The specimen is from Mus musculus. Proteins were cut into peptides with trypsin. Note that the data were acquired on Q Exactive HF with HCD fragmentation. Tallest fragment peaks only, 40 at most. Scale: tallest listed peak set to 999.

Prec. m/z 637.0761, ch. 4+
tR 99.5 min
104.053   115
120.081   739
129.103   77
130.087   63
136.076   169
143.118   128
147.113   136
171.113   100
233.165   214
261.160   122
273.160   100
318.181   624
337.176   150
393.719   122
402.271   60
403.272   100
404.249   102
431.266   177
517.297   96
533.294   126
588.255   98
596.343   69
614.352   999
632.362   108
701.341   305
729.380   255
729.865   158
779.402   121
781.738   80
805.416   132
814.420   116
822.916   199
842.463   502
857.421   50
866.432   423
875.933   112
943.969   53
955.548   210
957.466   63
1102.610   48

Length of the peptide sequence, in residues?
23 residues in total.

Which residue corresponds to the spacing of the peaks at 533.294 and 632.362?
Gap 99.068: valine (V), residue mass 99.068.

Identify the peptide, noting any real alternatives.
MANRDLLSSVSREFSGYVESGLK (99%)

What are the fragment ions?
614.352 is y(6)-H2O+ | 120.081 is Imm-F | 866.432 is y(16)++ | 701.341 is b(6)+ | 822.916 is y(15)++ | 136.076 is Imm-Y | 729.865 is y(13)++ | 147.113 is y(1)+ | 805.416 is y(22)+++ | 143.118 is internal GL-CO | 533.294 is y(5)+ | 779.402 is y(14)++ | 814.420 is b(7)+ | 104.053 is Imm-M | 875.933 is b(16)++ | 632.362 is y(6)+ | 404.249 is y(4)+ | 171.113 is internal GL | 588.255 is b(5)+ | 781.738 is y(21)+++ | 129.103 is y(1)-H2O+ | 130.087 is y(1)-NH3+ | 957.466 is b(17)++ | 857.421 is y(16)-H2O++

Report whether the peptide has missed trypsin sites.
Cleavage was missed after R4 and R12, for a total of 2.

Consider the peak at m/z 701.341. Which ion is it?
Ion: b(6)+. m/z: 701.341. Corresponds to the first 6 residues (MANRDL), charge 1+.

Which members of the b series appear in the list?
b5, b6, b7, b16 and b17.

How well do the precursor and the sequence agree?
The calculated m/z comes out at 637.0733, for an error of +4.3 ppm.